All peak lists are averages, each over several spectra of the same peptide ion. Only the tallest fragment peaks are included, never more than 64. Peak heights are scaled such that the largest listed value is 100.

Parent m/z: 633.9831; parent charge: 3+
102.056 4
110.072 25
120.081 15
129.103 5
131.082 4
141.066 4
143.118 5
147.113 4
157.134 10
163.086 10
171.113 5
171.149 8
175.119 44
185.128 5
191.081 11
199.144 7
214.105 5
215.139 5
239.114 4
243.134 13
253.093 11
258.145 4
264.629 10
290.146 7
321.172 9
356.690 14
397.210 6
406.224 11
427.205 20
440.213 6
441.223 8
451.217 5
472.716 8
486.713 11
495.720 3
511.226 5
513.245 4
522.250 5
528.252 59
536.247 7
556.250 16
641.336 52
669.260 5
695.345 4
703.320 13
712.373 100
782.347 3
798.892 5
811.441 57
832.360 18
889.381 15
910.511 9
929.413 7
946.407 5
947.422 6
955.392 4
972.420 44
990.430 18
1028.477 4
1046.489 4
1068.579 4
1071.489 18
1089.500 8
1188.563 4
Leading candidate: (+43.01)-FLHDFEGTVVAITHDR (99%)
PTMs: carbamylation on the N-terminus; Molecular formula: C85H126N24O26; Calculated mass: 1898.9275 Da; Cleavages seen: 15 of 15; Protein's organism: Escherichia coli; Stretches of unproven order: none
Peak annotations: imm E 102.056, imm H 110.072, imm F 120.081, internal VA-28 143.118, internal AI-28 157.134, a1 163.086, internal VA 171.113, internal VV-28 171.149, y1 175.119, internal AI 185.128, b1 191.081, internal VV 199.144, y3(2+) 214.105, internal IT 215.139, internal TH 239.114, internal HD 253.093, internal GTV 258.145, y4(2+) 264.629, y2 290.146, y5(2+) 321.172, y6(2+) 356.690, y7(2+) 406.224, y3 427.205, b3 441.223, b8-18(2+) 486.713, b8(2+) 495.720, y4-17 511.226, internal LHDF 513.245, y4 528.252, b9-18(2+) 536.247, b4 556.250, y5 641.336, y6-17 695.345, b5 703.320, y6 712.373, y14(2+) 798.892, y7 811.441, b6 832.360, b7 889.381, y8 910.511, b8-18 972.420, b8 990.430, y10 1068.579, b9-18 1071.489, b9 1089.500, b10 1188.563

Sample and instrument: Taxon: Escherichia coli. Fragmentation: HCD.